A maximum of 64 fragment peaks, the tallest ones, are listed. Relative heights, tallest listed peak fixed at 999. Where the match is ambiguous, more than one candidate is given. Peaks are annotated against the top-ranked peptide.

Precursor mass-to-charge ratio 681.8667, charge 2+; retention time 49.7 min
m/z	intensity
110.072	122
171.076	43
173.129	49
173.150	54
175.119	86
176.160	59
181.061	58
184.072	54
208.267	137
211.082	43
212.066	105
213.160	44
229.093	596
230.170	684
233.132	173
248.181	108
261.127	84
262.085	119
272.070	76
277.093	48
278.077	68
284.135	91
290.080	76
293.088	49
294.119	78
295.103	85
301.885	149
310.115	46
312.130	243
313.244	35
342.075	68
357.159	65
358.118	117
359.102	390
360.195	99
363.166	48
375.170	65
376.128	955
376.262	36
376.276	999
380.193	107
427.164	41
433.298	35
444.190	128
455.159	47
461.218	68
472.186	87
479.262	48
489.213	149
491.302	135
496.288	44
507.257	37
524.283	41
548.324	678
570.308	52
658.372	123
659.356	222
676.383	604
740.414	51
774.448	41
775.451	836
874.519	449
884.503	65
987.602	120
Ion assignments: 376.276 is y1, 491.302 is y2, 548.324 is y3, 676.383 is y4, 775.451 is y5, 874.519 is y6, 987.602 is y7, 229.093 is b2, 376.128 is b3, 489.213 is b4, 658.372 is y4-H2O, 659.356 is y4-NH3, 211.082 is b2-H2O, 212.066 is b2-NH3, 312.130 is b3-CH4SO, 358.118 is b3-H2O, 359.102 is b3-NH3, 472.186 is b4-NH3, 524.283 is b5-CH4SO, 461.218 is a4, 213.160 is int(IV), 233.132 is int(M(ox)I-CO), 261.127 is int(M(ox)I), 262.085 is int(NM(ox)), 360.195 is int(M(ox)IV), 375.170 is int(NM(ox)I), 230.170 is whole tag
Best hit: NNM(ox)IVVQGDK(tmt) (99%)
Mods: oxidation on M3 and a TMT 6/10/11-plex tag on K10
Elemental formula: C54[13C]4H100N15[15N]O19S
Theoretical neutral mass: 1361.7176 Da
Share of listed intensity explained: 77%
Protein match: Titin (Ttn, A2ASS6)
Residues the ladder does not order: none

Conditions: This one is from Mus musculus. The study examines sex differences in mouse heart proteomes across the genetically diverse Collaborative Cross founder strains, in four core genotypes mice separating hormonal from chromosomal effects, and in embryonic day 9.5 hearts. Adult hearts were quantified with TMT 10-plex sets mixing sexes and strains or genotypes; embryonic hearts were analysed label-free. Experimental condition: material: heart; mixed conditions: sexes and strains or genotypes in one TMT set; fraction: 3. The sample was digested using trypsin. Run on Q Exactive HF, fragmented with HCD.